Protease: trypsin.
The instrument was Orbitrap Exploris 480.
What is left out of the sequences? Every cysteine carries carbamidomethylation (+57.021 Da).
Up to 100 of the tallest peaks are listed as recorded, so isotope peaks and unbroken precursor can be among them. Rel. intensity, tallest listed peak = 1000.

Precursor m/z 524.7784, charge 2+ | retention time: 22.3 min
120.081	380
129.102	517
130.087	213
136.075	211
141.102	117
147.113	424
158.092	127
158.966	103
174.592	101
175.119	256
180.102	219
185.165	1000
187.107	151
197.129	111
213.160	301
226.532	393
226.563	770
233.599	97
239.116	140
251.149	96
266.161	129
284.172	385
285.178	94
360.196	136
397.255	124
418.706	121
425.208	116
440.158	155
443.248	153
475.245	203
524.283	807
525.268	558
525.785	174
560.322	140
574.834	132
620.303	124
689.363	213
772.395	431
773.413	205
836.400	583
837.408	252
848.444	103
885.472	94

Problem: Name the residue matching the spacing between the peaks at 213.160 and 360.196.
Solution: The peaks are 147.036 apart, matching methionine (M) with oxidation with residue mass 147.035.

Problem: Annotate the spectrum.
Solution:
mz,ion
147.113,y1
284.172,y2
397.255,y3
560.322,y4
689.363,y5
836.400,y6
418.706,y6++
475.245,y7++
213.160,b2
360.196,b3
129.102,y1-H2O
130.087,y1-NH3
266.161,y2-H2O
772.395,y6-CH4SO
443.248,y7-CH4SO++
185.165,a2
251.149,internal-IH
136.075,immonium Y
285.178,y2 M+1
837.408,y6 M+1

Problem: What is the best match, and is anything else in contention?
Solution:
1) VLM[+15.9949]EYIHK [0.99]